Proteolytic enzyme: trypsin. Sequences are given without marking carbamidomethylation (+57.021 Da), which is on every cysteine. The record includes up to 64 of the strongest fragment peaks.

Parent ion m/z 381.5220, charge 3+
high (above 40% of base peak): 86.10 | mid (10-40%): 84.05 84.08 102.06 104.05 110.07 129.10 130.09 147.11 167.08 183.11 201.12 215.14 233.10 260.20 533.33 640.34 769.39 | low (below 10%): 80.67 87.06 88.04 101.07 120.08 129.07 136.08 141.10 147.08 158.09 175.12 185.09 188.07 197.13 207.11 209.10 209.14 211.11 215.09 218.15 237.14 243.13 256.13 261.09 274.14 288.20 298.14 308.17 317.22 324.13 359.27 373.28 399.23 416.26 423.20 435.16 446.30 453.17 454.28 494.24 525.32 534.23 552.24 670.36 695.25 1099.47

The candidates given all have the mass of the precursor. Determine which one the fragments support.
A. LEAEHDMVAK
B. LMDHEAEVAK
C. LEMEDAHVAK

C. The counts of b and y ions that match are 4 for A, 3 for B and 8 for C.

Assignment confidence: secure, 99%
Assigned peaks: 147.11 y1, 218.15 y2, 317.22 y3, 454.28 y4, 525.32 y5, 640.34 y6, 769.39 y7, 243.13 b2, 129.10 y1-H2O, 130.09 y1-NH3, 201.12 y2-NH3, 215.14 a2, 209.10 int AH, 209.14 int HV-CO, 233.10 int EM-CO, 237.14 int HV, 261.09 int EM, 308.17 int AHV, 324.13 int DAH, 423.20 int DAHV, 453.17 int EDAH, 84.05 immonium E-H2O, 84.08 immonium K-NH3, 86.10 immonium L/I, 88.04 immonium D, 102.06 immonium E, 104.05 immonium M, 110.07 immonium H